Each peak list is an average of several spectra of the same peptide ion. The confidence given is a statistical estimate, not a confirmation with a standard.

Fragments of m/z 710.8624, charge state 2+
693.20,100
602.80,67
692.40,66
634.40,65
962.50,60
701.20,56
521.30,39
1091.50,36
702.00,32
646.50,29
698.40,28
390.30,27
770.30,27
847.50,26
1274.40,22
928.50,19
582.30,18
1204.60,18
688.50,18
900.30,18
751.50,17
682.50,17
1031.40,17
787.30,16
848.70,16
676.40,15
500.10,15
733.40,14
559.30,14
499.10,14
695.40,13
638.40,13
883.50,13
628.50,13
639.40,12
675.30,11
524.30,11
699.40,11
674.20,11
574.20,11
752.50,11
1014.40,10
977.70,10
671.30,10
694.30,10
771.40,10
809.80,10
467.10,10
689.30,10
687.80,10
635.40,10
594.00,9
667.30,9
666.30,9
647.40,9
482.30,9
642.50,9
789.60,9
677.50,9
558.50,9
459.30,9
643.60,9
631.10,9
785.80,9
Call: ICLEDNVLMSGVK
Confidence: very high
Modified residues: none
Chemical formula: C60H105N15O20S2
Cleavages seen: 8 of 12
Source protein: Protein FAM3C (Fam3c, Q810F4)
Position in protein: 85-97
Species: Rattus norvegicus
Peaks accounted for: {"390.30": "y4", "459.30": "b4", "521.30": "y5", "574.20": "b5", "602.80": "y11^2", "634.40": "y6", "635.40": "y6+i", "671.30": "b6-NH3", "733.40": "y7", "770.30": "b7-NH3", "771.40": "b7-NH3+i", "787.30": "b7", "847.50": "y8", "883.50": "b8-NH3", "900.30": "b8", "962.50": "y9", "1014.40": "b9-NH3", "1031.40": "b9", "1091.50": "y10", "1204.60": "y11"}

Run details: In terms of species, the sample is from Rattus norvegicus. Fragmentation type: CID. MS2 resolution: low (0.5 m/z tolerance).